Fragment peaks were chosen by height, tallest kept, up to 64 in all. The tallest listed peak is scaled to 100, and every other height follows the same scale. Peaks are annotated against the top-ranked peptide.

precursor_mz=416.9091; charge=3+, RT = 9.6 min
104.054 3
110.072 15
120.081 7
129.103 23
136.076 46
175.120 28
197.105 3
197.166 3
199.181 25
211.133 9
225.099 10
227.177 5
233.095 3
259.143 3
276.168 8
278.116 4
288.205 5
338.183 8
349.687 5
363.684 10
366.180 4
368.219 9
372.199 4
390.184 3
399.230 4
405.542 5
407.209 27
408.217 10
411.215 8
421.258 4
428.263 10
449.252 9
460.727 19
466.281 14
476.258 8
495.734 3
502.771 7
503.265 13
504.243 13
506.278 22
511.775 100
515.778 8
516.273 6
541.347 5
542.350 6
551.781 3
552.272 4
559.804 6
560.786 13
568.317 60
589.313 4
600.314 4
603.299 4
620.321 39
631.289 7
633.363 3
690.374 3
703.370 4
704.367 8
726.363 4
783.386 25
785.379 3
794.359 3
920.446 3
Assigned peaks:
175.120  y1 +R
368.219  y5²⁺
476.258  y7²⁺ +TD
511.775  y8²⁺ +A
568.317  y9²⁺ +L
227.177  b2 +LL
502.771  y8-H2O²⁺
503.265  y8-NH3²⁺
559.804  y9-NH3²⁺
199.181  a2
120.081  imm(F)
Candidates, best first: {"LLATDREKFR": "99%"}
PTMs: none | Monoisotopic mass: 1247.6986 Da | Precursor mass error: +5.5 ppm | Bond coverage: 5 of 9 | Protein: Urocanate hydratase (hutU, A0A8S0W209) | Location: 371-380 | Organism: Acididesulfobacillus acetoxydans
Another precursor seems to contribute: KLSHYNVMTR, 3+, precursor 416.89. Ions: y2 276.168, y3 407.209, b4 466.281, y4 506.278, y5 620.321, y6 783.386, y7 920.446

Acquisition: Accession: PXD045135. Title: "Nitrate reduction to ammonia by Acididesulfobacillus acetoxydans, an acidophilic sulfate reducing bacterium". The specimen is from Acididesulfobacillus acetoxydans. Conditions of this sample: strain: DSM 29876; material: cells; medium: anoxic basal medium with glycerol and yeast extract; time: mid-exponential phase; treatment: nitrate as electron acceptor (20 mM nitrate). Proteins were cut into peptides with trypsin. Instrument: Orbitrap Exploris 480, HCD.